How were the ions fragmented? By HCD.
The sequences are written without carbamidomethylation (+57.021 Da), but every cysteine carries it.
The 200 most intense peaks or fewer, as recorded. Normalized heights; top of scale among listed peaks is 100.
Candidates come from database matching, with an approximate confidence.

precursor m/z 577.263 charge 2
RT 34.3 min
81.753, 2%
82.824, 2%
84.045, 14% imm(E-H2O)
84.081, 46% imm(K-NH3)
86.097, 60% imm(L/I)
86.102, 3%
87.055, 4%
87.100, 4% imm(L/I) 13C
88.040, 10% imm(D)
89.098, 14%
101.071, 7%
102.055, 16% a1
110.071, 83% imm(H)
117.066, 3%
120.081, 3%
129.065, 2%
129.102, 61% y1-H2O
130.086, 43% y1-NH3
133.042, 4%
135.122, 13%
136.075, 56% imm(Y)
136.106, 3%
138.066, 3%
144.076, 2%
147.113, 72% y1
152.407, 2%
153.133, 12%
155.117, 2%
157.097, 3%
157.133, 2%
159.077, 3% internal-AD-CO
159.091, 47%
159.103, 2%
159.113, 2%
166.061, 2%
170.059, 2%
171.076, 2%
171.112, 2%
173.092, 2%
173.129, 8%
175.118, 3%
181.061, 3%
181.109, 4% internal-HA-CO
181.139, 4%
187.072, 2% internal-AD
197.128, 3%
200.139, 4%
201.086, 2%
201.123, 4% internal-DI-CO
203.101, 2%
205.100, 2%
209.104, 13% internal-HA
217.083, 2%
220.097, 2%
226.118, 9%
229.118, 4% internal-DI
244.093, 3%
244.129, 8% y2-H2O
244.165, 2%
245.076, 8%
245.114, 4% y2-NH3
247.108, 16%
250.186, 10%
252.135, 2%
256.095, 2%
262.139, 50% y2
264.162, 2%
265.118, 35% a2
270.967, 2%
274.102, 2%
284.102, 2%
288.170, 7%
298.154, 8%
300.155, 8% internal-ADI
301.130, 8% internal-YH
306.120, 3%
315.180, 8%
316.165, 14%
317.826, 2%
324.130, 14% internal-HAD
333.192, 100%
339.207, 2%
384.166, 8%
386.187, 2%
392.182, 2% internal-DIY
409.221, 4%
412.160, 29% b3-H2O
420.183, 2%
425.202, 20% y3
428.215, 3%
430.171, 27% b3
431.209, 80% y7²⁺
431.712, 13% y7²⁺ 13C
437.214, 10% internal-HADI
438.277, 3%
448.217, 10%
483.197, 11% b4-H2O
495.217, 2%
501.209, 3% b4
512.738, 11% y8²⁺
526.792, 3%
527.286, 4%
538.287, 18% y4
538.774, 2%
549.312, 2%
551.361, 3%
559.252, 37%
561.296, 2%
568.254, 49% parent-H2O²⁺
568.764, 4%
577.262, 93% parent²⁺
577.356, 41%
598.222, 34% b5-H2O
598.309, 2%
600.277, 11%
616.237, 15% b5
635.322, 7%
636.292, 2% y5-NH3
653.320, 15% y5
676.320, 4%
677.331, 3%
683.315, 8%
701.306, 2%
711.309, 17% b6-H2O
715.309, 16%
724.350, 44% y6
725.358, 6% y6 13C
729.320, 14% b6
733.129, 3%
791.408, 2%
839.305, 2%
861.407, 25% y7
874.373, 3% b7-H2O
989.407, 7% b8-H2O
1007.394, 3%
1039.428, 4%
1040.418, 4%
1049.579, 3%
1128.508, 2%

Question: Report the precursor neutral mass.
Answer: First m/z − 1.00728, then × 2: 1152.511 Da.

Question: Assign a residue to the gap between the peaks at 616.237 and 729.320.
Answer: Here the gap is 113.083, a match for leucine or isoleucine (L/I) with its residue mass of 113.084.

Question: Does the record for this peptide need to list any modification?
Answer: None to report.

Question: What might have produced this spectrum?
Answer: EYHADIYDK 0.99

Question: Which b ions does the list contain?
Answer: b3, b4, b5 and b6.

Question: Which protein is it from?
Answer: 14 kDa phosphohistidine phosphatase (PHPT1, Q9NRX4), residues 51 to 59.